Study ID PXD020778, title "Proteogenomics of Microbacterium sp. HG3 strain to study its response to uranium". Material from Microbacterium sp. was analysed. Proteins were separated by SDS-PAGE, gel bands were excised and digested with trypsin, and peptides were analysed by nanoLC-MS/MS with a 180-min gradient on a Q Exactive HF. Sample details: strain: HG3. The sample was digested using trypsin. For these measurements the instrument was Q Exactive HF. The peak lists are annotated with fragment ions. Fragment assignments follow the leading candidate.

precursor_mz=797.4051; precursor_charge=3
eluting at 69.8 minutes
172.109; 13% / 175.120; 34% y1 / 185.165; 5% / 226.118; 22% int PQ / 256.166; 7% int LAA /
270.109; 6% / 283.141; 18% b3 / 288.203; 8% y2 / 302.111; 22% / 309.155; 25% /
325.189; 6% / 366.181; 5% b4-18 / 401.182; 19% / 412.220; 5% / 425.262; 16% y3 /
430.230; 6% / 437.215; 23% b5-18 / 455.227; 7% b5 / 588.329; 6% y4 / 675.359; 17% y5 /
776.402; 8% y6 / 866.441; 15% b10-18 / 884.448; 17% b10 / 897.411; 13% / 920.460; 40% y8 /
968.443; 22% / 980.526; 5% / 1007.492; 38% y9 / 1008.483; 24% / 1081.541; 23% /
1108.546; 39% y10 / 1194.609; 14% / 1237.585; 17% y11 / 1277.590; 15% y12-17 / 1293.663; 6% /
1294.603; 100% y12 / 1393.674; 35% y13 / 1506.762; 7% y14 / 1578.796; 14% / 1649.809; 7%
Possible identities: {"GPQTASSLAALVGETSGSTSYHLR": "99%"}
Chemical formula: C101H164N30O37
Precursor error: +2.6 ppm
Explained intensity: 68%
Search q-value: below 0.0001
Precursor neutral mass: 2389.193 Da
Stretches of unproven order: G1-Q3, T4-A5, S6-A10, G17-S18